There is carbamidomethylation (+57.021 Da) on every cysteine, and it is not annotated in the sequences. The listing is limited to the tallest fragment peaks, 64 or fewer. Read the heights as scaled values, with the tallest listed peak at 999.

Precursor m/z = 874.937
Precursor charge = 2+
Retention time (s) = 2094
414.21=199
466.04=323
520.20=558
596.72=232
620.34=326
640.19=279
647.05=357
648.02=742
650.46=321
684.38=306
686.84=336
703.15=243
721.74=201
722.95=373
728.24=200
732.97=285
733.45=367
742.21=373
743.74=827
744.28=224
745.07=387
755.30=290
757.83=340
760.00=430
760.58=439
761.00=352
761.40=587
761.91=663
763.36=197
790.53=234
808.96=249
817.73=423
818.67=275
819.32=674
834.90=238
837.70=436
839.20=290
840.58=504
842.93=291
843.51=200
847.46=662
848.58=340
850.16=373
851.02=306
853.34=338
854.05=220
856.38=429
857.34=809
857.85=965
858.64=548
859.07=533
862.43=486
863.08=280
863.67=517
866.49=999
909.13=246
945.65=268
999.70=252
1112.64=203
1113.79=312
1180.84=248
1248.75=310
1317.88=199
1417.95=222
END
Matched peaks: y5 (520.20); y8 (733.45); y9 (847.46); y13 (1248.75); b4 (414.21); b7-H2O (684.38); b12-H2O (1112.64); y9 isotope (848.58)
Peptide call: LSNVSNSSINGGVGMNAK
Match probability: 90%
Chemical formula: C70H121N23O27S | Calculated mass: 1747.8523 Da | Matched intensity: 12% | Bonds covered: 5 of 17 | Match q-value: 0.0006 | Measured neutral mass: 1747.859 Da

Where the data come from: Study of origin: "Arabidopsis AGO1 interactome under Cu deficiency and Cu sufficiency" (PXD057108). Taxon: Arabidopsis thaliana. The study searches for proteins interacting with ARGONAUTE 1 (AGO1) in Arabidopsis seedlings grown under copper deficiency or copper sufficiency. Twin-Strep-tagged AGO1 complexes from independent transgenic lines were affinity purified and identified by tandem MS, with a TST-GFP line as a control for nonspecific binding. Conditions of this sample: strain: Col-0; material: seedlings; time: 12 days growth; extract: Strep-Tactin affinity purification of TST-AGO1 complexes. Enzyme: trypsin. Fragmentation by CID; spectra measured on Orbitrap Fusion. Expect fragment mass errors of up to 0.5 m/z.